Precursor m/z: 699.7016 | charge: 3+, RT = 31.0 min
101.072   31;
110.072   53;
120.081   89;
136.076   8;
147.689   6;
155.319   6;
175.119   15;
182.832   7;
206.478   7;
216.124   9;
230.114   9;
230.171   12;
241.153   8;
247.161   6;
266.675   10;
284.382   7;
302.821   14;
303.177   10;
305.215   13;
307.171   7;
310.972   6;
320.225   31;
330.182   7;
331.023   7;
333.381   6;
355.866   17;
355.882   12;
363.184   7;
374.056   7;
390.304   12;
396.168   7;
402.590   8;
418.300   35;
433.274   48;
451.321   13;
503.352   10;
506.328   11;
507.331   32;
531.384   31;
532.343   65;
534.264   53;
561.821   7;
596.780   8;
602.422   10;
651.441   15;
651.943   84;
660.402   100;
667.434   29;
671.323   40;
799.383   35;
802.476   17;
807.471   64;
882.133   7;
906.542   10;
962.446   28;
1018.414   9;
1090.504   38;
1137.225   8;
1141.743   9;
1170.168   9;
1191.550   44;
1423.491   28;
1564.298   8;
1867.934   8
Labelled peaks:
m/z 175.119: y1
m/z 303.177: y2
m/z 534.264: y5
m/z 671.323: y6
m/z 799.383: y7
m/z 962.446: y8
m/z 1090.504: y9
m/z 1191.550: y10
m/z 433.274: b2
m/z 532.343: b3
m/z 660.402: b4
m/z 807.471: b5
m/z 906.542: b6
m/z 230.114: int(TQ)
m/z 101.072: imm Q
m/z 110.072: imm H
m/z 120.081: imm F
m/z 136.076: imm Y
m/z 305.215: tag ion
Proposed sequence: (+304.21)-GAVQFVTQYQHSSGQR - 99%
Molecular formula: C85[13C]7H142N26[15N]2O28
Calculated mass: 2096.0724 Da
Precursor mass error: +5.0 ppm
Matched intensity: 55%
Cleavages seen: 12 of 15
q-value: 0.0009
Protein match: Protein transport protein Sec23A (Sec23a, Q01405)
Position in protein: 477-492
Observed mass: 2096.083 Da

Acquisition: Sample from Mus musculus. The study examines how protein solubility (the insoluble proteome) changes in mouse white adipose tissue with aging. Soluble and insoluble tissue fractions were labeled with 18-plex TMT, pooled into one mix, and analyzed as a series of basic pH reverse phase fractions. Tissue fractions run on short SDS gels, in-gel trypsin digestion, 18-plex TMT labeling, pooling, basic pH reverse phase fractionation; nano C18 90 min gradient, Q Exactive HF data-dependent HCD MS/MS. Experimental condition: run type: fraction series; material: white adipose tissue; fraction: basic pH reverse phase fraction 40. Protease used: trypsin. Instrument used: Q Exactive HF. Fragmentation used: HCD.